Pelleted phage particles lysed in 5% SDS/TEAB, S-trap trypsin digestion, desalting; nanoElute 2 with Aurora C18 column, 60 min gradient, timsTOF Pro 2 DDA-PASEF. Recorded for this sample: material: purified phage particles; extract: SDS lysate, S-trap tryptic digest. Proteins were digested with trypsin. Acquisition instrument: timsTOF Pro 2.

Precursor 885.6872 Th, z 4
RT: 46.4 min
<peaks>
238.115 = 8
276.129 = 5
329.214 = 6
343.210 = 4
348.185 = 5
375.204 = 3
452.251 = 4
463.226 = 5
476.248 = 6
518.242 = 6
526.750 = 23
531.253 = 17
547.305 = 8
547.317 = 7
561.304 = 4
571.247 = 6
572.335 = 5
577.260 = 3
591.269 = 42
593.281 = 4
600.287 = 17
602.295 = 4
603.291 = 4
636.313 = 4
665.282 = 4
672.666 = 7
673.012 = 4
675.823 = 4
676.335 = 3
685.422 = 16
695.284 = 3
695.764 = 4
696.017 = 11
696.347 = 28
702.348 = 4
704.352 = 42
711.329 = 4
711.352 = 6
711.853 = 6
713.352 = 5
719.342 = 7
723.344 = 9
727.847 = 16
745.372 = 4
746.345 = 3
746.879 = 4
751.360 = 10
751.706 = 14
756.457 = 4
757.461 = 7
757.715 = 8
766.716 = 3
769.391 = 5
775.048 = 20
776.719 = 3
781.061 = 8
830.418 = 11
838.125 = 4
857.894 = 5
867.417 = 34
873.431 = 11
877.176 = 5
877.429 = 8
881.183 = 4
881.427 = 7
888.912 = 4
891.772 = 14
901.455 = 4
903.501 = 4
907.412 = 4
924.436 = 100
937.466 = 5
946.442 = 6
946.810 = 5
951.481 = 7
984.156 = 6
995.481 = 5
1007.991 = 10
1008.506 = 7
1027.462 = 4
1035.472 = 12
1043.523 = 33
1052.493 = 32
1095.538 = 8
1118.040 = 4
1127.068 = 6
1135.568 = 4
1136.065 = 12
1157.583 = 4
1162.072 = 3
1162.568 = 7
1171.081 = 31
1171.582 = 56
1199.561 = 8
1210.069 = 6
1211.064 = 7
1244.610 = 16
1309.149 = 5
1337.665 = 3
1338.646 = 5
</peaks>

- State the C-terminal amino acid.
  Lysine (K)

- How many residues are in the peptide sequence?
  Length: 34 residues.

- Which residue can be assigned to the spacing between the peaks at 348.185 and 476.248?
  Observed difference: 128.063. Matching residue: glutamine (Q). Residue mass: 128.059.

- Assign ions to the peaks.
  y8: 924.436
b24^2 M+1: 1171.582
y6: 704.352
y5: 591.269
y7: 867.417
b21^2: 1043.523
y9: 1052.493
b24^2: 1171.081
b21^3 M+1: 696.347
y9^2: 526.750
y10^2: 600.287
int PSAFQ: 531.253
b7: 685.422
y13^2: 727.847
b25^2: 1244.610
b27^3: 891.772
y9-NH3: 1035.472
b21^3: 696.017
b20^2: 1007.991
y21^2: 1095.538
y10: 1199.561
b24^3: 781.061
p-NH3^4: 881.427
y13-NH3^2: 719.342
b24-NH3^2: 1162.568
y9-NH3^2: 518.242
b14^2 M+1: 711.853
b3: 329.214
b14^2: 711.352
y23^2: 1210.069
b23-NH3^2: 1127.068
y4: 476.248
b6: 572.335
y3: 348.185
y8-NH3: 907.412
b14-H2O^2: 702.348
b7^2: 343.210
p-H2O^4: 881.183
b23^2: 1135.568
b15^2: 746.879
b9: 903.501
b9^2: 452.251
b11^2: 561.304
b8: 756.457
b24-H2O^2: 1162.072

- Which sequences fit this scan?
  TKVATAIAM[Oxidation]AFDNAALHGTNAPSAFQGYLDQSNK (0.99)

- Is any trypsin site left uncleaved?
  Missed sites: 1, after K2.

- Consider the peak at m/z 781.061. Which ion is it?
  Assignment for m/z 781.061: b24^3, i.e. the first 24 residues (TKVATAIAMAFDNAALHGTNAPSA), charge 3+.

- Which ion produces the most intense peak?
  mz=924.436; ion=y8; description=the last 8 residues (GYLDQSNK), charge 1+